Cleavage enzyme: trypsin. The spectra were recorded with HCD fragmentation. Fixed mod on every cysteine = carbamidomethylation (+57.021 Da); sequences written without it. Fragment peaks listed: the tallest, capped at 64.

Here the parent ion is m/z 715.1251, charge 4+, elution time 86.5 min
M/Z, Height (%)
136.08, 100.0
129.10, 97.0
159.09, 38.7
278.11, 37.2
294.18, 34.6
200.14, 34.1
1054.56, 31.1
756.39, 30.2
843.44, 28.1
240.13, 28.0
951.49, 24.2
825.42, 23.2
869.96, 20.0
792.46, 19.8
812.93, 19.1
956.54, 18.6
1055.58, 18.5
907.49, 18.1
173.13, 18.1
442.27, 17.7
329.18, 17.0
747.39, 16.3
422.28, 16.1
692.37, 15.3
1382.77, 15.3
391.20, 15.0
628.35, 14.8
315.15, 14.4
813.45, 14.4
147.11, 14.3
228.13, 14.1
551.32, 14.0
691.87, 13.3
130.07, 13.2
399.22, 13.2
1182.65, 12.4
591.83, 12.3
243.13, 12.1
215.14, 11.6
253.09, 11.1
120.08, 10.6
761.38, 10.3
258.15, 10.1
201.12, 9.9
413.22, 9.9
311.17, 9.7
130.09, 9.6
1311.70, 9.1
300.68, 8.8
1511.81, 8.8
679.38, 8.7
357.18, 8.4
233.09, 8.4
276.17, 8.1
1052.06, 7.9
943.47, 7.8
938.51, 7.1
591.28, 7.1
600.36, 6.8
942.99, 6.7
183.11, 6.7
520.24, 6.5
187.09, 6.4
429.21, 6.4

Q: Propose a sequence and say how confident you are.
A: AKELWQSIYNLEAEKFDLQEKFK
Assignment confidence: 99%

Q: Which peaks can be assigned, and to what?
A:
120.08 Imm-F
129.10 y(1)-H2O
130.09 y(1)-NH3
136.08 Imm-Y
147.11 y(1)
159.09 Imm-W
173.13 internal-SI-CO
183.11 b(2)-NH3
200.14 b(2)
201.12 internal-SI
215.14 internal-EL-CO
228.13 internal-NL
240.13 internal-KE-H2O
243.13 internal-EL
258.15 internal-KE
276.17 y(2)-H2O
278.11 internal-YN
294.18 y(2)
311.17 b(3)-H2O
315.15 internal-WQ
329.18 b(3)
357.18 internal-NLE
391.20 internal-IYN
413.22 b(7)-H2O²⁺
422.28 y(3)
429.21 internal-ELW
442.27 b(4)
520.24 internal-YNLE
551.32 y(4)
591.83 y(9)²⁺
628.35 b(5)
679.38 y(5)
691.87 y(11)²⁺
692.37 y(11)²⁺+i
747.39 y(12)-H2O²⁺
792.46 y(6)
812.93 y(13)²⁺
825.42 b(7)-H2O
843.44 b(7)
869.96 y(14)²⁺
907.49 y(7)
938.51 b(8)-H2O
951.49 y(15)²⁺
1054.56 y(8)
1182.65 y(9)
1311.70 y(10)